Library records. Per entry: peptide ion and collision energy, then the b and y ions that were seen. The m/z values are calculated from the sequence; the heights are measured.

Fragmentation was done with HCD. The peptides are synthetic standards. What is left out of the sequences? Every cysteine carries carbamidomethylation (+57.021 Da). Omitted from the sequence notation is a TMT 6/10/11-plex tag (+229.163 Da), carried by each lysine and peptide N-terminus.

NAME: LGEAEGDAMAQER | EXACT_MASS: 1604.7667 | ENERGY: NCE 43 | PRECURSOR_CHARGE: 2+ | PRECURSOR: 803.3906
Peak m/z | Int. | Ion
---: | ---: | ---:
705.33 | 999 | y6
901.45 | 859 | b7
175.12 | 809 | y1
529.32 | 490 | b3
972.48 | 430 | b8
343.25 | 330 | b1
600.36 | 280 | b4
877.38 | 210 | y8
729.40 | 170 | b5
400.28 | 160 | b2
1263.53 | 150 | y12
1103.52 | 130 | b9
1077.46 | 120 | y10
503.26 | 110 | y4
304.16 | 100 | y2
634.30 | 70 | y5
786.42 | 70 | b6
432.22 | 60 | y3
1174.56 | 50 | b10

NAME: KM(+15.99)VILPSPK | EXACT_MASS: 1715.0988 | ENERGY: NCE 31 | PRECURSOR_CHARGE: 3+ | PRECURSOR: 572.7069
Peak m/z | Int. | Ion
---: | ---: | ---:
657.41 | 999 | y4
530.35 | 949 | b5++
473.81 | 490 | b4++
473.33 | 380 | y2
770.50 | 210 | y5
417.27 | 190 | b3++
329.21 | 160 | y4++
1059.70 | 110 | b5
560.36 | 100 | y3
883.58 | 90 | y6
622.40 | 70 | b7++
367.74 | 60 | b2++
237.17 | 40 | y2++
376.28 | 40 | y1
946.62 | 40 | b4
578.88 | 30 | b6++
294.22 | 20 | b1++
587.43 | 20 | b1
982.65 | 20 | y7

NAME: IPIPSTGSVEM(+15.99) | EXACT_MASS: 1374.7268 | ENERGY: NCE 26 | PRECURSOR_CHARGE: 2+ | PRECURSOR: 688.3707
Peak m/z | Int. | Ion
---: | ---: | ---:
553.39 | 999 | b3
1081.65 | 849 | b9
295.10 | 450 | y2
166.05 | 420 | y1
1210.69 | 410 | b10
982.58 | 380 | b8
823.35 | 360 | y8
343.25 | 200 | b1
737.48 | 160 | b5
838.52 | 160 | b6
895.55 | 140 | b7
394.16 | 100 | y3
639.27 | 60 | y6
1033.49 | 50 | y10
481.20 | 40 | y4
538.22 | 40 | y5
440.31 | 20 | b2
650.44 | 10 | b4

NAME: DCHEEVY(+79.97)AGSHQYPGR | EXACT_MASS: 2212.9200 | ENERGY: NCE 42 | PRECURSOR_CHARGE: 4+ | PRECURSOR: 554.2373
Peak m/z | Int. | Ion
---: | ---: | ---:
450.69 | 999 | b5++
329.19 | 989 | y3
492.26 | 919 | y4
175.12 | 749 | y1
505.23 | 749 | b2
620.32 | 689 | y5
386.17 | 659 | b4++
321.65 | 509 | b3++
345.20 | 500 | b1
500.22 | 450 | b6++
642.29 | 320 | b3
379.19 | 210 | y6++
621.74 | 180 | b7++
972.46 | 150 | y9
901.43 | 140 | y8

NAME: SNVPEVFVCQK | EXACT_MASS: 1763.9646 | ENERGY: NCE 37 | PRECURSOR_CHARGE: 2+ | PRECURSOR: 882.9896
Peak m/z | Int. | Ion
---: | ---: | ---:
431.25 | 999 | b2
530.31 | 599 | b3
1235.67 | 500 | y8
664.36 | 440 | y3
376.28 | 260 | y1
756.41 | 260 | b5
910.50 | 230 | y5
317.20 | 210 | b1
763.43 | 200 | y4
855.48 | 200 | b6
504.33 | 180 | y2
1002.55 | 150 | b7
1009.57 | 110 | y6
1101.61 | 70 | b8
1138.61 | 40 | y7
1334.73 | 40 | y9
627.37 | 20 | b4
1261.64 | 20 | b9
1448.78 | 20 | y10
618.34 | 10 | y8++
1389.70 | 10 | b10

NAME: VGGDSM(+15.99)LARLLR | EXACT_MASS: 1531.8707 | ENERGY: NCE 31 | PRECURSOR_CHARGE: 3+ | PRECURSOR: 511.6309
Peak m/z | Int. | Ion
---: | ---: | ---:
558.31 | 999 | b4
488.29 | 827 | y8++
175.12 | 448 | y1
679.89 | 310 | b11++
645.34 | 172 | b5
602.83 | 138 | y11++
623.34 | 138 | b10++
792.38 | 138 | b6
401.29 | 103 | y3
329.24 | 69 | b1
566.80 | 69 | b9++
288.20 | 34 | y2
371.26 | 34 | y6++
443.28 | 34 | b3

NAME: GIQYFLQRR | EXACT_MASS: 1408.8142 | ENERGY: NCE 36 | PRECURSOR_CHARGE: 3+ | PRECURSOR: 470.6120
Peak m/z | Int. | Ion
---: | ---: | ---:
528.33 | 999 | b3
175.12 | 589 | y1
400.28 | 579 | b2
691.40 | 549 | b4
838.47 | 170 | b5
287.19 | 160 | b1
618.36 | 140 | b8++
572.36 | 100 | y4
459.28 | 90 | y3
505.78 | 70 | y7++
286.68 | 60 | y4++
441.75 | 60 | y6++
562.32 | 60 | y8++
719.43 | 60 | y5
951.55 | 60 | b6
360.22 | 50 | y5++
882.49 | 40 | y6
1079.61 | 40 | b7
230.14 | 30 | y3++
331.22 | 30 | y2
166.11 | 20 | y2++
1010.55 | 10 | y7

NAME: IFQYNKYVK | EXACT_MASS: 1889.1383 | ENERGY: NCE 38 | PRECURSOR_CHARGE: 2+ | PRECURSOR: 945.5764
Peak m/z | Int. | Ion
---: | ---: | ---:
343.25 | 999 | b1
376.28 | 989 | y1
618.38 | 549 | b3
490.32 | 519 | b2
475.34 | 310 | y2
638.41 | 290 | y3
774.45 | 210 | y8++
708.41 | 200 | b7++
1109.71 | 200 | y5
1272.77 | 190 | y6
781.44 | 170 | b4
895.49 | 170 | b5
626.88 | 160 | b6++
1252.75 | 160 | b6
1547.90 | 160 | y8
1415.81 | 140 | b7
636.89 | 130 | y6++
995.67 | 130 | y4
1514.88 | 100 | b8
757.94 | 90 | b8++
700.92 | 80 | y7++
1400.83 | 80 | y7
555.36 | 60 | y5++
498.34 | 30 | y4++

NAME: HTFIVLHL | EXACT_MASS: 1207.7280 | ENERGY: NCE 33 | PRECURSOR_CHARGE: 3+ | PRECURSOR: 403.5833
Peak m/z | Int. | Ion
---: | ---: | ---:
269.16 | 999 | y2
367.23 | 729 | b1
468.28 | 440 | b2
615.35 | 340 | b3
728.43 | 260 | b4
364.72 | 250 | b4++
382.24 | 240 | y3
184.12 | 220 | b1++
481.31 | 220 | y4
308.18 | 200 | b3++
827.50 | 190 | b5
234.64 | 180 | b2++
594.40 | 160 | y5
132.10 | 70 | y1
414.25 | 60 | b5++
741.47 | 30 | y6
940.58 | 30 | b6

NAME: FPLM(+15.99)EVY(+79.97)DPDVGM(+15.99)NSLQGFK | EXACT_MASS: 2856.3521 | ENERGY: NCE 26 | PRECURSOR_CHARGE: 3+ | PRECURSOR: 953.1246
Peak m/z | Int. | Ion
---: | ---: | ---:
580.37 | 999 | y3
708.42 | 579 | y4
376.28 | 480 | y1
1320.58 | 290 | b8
821.51 | 220 | y5
1631.73 | 210 | b11
769.40 | 200 | y12++
908.54 | 200 | y6
962.52 | 190 | b6
523.34 | 170 | y2
1532.66 | 170 | b10
1226.64 | 160 | y9
1022.58 | 150 | y7
1205.55 | 140 | b7
663.36 | 120 | y10++
613.82 | 110 | y9++
863.45 | 100 | b5
377.24 | 80 | b1
734.41 | 70 | b4
587.38 | 60 | b3
1688.75 | 60 | b12